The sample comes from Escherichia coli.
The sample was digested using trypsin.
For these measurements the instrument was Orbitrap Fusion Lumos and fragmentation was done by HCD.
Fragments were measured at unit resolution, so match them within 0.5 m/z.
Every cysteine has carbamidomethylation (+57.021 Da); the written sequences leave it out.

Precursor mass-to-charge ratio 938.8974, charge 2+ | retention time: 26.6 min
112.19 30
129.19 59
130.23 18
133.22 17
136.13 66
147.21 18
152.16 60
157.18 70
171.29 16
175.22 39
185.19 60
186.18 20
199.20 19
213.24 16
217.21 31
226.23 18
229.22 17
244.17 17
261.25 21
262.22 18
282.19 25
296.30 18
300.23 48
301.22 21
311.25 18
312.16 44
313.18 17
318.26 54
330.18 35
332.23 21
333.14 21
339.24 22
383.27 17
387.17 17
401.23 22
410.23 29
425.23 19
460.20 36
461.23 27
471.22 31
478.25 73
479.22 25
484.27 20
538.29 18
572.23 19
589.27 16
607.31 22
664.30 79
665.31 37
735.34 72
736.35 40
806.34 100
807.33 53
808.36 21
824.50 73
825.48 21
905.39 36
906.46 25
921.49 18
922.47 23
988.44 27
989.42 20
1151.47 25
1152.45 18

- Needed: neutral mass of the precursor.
  It comes to 1875.780 Da, via (m/z − 1.00728) × 2.

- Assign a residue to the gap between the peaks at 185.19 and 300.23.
  The distance between the peaks is 115.04, which fits the residue mass of aspartate (D), 115.03.

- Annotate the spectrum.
  806.34 y(8); 664.30 y(6); 478.25 y(4); 735.34 y(7); 157.18 a(2); 136.13 imm Y; 185.19 b(2); 129.19 y(1)-H2O; 318.26 y(3); 807.33 y(8) iso1; 300.23 b(3); 736.35 y(7) iso1; 665.31 y(6) iso1; 905.39 y(9); 460.20 y(4)-H2O; 282.19 b(3)-H2O; 479.22 y(4) iso1; 906.46 y(9) iso1; 401.23 b(4); 607.31 y(5); 261.25 y(2); 484.27 b(5)-H2O; 147.21 y(1); 244.17 y(2)-NH3; 383.27 b(4)-H2O; 589.27 y(5)-H2O

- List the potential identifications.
  ALDTTCYM(ox)VAAGECGNK
Confidence in the match: 0.99
Alternatives: none

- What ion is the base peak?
  Ion: y(8). m/z: 806.34. Corresponds to the last 8 residues (AAGECGNK), charge 1+.